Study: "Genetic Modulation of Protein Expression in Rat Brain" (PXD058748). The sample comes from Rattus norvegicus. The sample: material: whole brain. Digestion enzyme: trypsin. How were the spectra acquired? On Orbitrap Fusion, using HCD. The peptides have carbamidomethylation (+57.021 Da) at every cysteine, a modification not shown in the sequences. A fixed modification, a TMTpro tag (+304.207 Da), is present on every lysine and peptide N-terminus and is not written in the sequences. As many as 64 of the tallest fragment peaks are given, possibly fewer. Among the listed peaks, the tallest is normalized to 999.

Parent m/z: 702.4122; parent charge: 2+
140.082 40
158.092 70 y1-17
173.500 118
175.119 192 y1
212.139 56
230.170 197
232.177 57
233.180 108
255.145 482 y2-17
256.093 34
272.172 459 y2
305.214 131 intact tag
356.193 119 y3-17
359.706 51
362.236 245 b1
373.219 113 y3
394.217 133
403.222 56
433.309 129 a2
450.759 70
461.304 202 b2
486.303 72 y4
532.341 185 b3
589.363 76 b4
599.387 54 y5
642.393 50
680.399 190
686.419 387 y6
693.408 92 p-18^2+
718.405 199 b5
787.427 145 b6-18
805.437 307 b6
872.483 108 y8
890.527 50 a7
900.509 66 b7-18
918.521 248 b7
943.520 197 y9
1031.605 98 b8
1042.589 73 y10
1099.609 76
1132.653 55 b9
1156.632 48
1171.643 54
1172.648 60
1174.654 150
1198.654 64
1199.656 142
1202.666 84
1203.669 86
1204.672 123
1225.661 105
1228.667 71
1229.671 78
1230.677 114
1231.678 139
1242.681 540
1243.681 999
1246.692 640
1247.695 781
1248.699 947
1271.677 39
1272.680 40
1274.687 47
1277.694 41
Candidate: GVAGESLLTPR
Confidence in the match: very strong, 99%
Alternatives: none
Modifications: only the fixed ones
Molecular formula: C55[13C]7H107N15[15N]2O19
Calculated mass: 1402.8105 Da
Precursor mass error: -0.4 ppm
Bonds covered: 10 of 10
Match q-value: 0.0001
From protein: Phospholipase ABHD3 (Abhd3, D4A3D4)
Protein positions: 310-320